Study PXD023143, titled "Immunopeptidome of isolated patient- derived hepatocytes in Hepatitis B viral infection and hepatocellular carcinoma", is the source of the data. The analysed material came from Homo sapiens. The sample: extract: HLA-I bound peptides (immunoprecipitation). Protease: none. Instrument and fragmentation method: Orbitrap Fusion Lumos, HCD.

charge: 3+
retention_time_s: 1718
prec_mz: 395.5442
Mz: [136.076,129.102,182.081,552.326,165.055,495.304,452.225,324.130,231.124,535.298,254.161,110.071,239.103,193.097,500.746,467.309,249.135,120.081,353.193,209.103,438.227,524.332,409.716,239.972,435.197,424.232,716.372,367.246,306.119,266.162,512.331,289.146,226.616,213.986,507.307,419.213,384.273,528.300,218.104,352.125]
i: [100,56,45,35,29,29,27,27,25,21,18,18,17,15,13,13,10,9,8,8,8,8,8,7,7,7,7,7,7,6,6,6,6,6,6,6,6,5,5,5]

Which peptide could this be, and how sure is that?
{"KHADPRIQGY": "99%"}

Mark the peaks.
y1 = 182.081; y2 = 239.103; b2 = 266.162; b4 = 452.225; b4(2+) = 226.616; b6(2+) = 353.193; y6-NH3 = 716.372; b2-NH3 = 249.135; b4-NH3 = 435.197; b4-NH3(2+) = 218.104; a4 = 424.232; int. HAD = 324.130; int. PRI = 367.246; int. PRIQ = 495.304; int. PRIQG = 552.326; Imm-H = 110.071; Imm-Y = 136.076

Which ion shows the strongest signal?
m/z 136.076 is identified as Imm-Y, representing the immonium ion of tyrosine.